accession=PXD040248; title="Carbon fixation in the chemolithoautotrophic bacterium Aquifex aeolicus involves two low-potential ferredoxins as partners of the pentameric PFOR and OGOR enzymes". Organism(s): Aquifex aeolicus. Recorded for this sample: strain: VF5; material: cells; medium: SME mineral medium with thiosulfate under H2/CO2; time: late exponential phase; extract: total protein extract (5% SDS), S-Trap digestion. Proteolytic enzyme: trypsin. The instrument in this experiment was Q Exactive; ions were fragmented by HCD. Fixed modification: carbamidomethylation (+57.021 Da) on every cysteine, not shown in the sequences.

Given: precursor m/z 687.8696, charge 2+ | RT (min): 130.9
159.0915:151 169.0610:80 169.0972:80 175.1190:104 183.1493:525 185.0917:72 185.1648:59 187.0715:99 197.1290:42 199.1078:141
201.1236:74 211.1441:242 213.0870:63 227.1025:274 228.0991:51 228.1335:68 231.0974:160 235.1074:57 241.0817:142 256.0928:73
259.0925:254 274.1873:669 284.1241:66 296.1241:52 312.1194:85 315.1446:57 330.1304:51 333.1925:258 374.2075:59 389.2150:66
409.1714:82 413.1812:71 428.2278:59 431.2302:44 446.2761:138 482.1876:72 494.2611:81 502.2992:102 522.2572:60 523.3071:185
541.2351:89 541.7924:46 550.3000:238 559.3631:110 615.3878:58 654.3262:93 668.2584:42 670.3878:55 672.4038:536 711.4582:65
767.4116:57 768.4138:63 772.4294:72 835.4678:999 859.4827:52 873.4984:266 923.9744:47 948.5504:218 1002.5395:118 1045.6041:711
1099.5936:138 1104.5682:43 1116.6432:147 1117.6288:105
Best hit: EEAPIYGILDVR
Confidence: very high, 99%
Molecular formula: C62H99N15O20; Calculated mass: 1373.7191 Da; Precursor error: +4.0 ppm; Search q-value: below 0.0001; Protein match: Cation efflux system (AcrB/AcrD/AcrF family) (acrD1, O66916); Protein positions: 848-859; Neutral mass: 1373.725 Da
Fragment ions:
159.0915:151(?) 169.0610:80(?) 169.0972:80(internal AP) 175.1190:104(y1) 183.1493:525(internal PI-CO) 185.0917:72(?) 185.1648:59(?) 187.0715:99(?) 197.1290:42(?) 199.1078:141(?)
201.1236:74(?) 211.1441:242(internal PI) 213.0870:63(?) 227.1025:274(?) 228.0991:51(?) 228.1335:68(?) 231.0974:160(a2) 235.1074:57(?) 241.0817:142(b2-H2O) 256.0928:73(?)
259.0925:254(b2) 274.1873:669(y2) 284.1241:66(?) 296.1241:52(?) 312.1194:85(b3-H2O) 315.1446:57(?) 330.1304:51(b3) 333.1925:258(?) 374.2075:59(internal PIY) 389.2150:66(y3)
409.1714:82(b4-H2O) 413.1812:71(?) 428.2278:59(?) 431.2302:44(internal PIYG) 446.2761:138(?) 482.1876:72(?) 494.2611:81(?) 502.2992:102(y4) 522.2572:60(b5-H2O) 523.3071:185(y9^2+)
541.2351:89(?) 541.7924:46(?) 550.3000:238(?) 559.3631:110(?) 615.3878:58(y5) 654.3262:93(?) 668.2584:42(?) 670.3878:55(?) 672.4038:536(y6) 711.4582:65(?)
767.4116:57(?) 768.4138:63(?) 772.4294:72(?) 835.4678:999(y7) 859.4827:52(?) 873.4984:266(?) 923.9744:47(?) 948.5504:218(y8) 1002.5395:118(?) 1045.6041:711(y9)
1099.5936:138(?) 1104.5682:43(?) 1116.6432:147(y10) 1117.6288:105(?)